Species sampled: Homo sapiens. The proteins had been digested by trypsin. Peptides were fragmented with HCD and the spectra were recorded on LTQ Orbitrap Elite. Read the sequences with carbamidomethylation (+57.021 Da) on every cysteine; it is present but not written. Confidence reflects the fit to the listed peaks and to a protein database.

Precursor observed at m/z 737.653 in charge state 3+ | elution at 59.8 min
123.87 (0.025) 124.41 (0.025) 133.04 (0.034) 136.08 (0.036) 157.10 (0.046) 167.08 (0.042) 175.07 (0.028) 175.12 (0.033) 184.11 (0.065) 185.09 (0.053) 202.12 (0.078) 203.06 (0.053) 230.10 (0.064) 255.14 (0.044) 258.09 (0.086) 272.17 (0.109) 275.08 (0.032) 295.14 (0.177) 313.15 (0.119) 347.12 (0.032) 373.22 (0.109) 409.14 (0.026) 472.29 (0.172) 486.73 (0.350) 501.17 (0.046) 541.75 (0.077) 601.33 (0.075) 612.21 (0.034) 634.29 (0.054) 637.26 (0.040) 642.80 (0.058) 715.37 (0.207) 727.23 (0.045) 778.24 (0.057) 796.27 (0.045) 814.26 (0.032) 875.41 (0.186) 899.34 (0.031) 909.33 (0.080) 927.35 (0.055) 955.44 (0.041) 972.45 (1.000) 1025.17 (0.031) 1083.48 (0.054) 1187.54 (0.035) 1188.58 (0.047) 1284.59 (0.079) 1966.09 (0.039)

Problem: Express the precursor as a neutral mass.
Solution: Taking the proton mass 1.00728 off the m/z and then multiplying by 3 gives 2209.937 Da.

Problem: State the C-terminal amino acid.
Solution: Arginine, R.

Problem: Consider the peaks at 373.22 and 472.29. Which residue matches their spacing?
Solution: The distance between the peaks is 99.07, which fits the residue mass of valine (V), 99.07.

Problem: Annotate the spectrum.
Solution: y8 = 972.45 | y8^2 = 486.73 | y6 = 715.37 | y7 = 875.41 | int. PSQ-H2O = 295.14 | y4 = 472.29 | int. PSQ = 313.15 | y3 = 373.22 | y2 = 272.17 | int. PC = 258.09 | b9-H2O = 909.33 | y11 = 1284.59 | y9-H2O^2 = 541.75 | y5 = 601.33 | int. PC-CO = 230.10 | y11^2 = 642.80 | b9 = 927.35 | y11-NH3^2 = 634.29 | y9-NH3 = 1083.48 | b2 = 203.06 | int. PS = 185.09 | int. PS-CO = 157.10 | int. PCNE = 501.17 | b8-H2O = 796.27 | b7 = 727.23 | y2-NH3 = 255.14 | int. PS-H2O = 167.08 | y8-NH3 = 955.44 | immonium Y = 136.08 | y10 = 1187.54 | immonium C(cam) = 133.04 | y1 = 175.12 | int. CN = 275.08 | b4 = 347.12 | b8 = 814.26 | a2 = 175.07

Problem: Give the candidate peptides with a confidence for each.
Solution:
1) SDGSGCYSLPSQPCNEVTPR | 99%

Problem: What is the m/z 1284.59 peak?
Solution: That's y11 at m/z 1284.59, in other words the last 11 residues (PSQPCNEVTPR), charge 1+.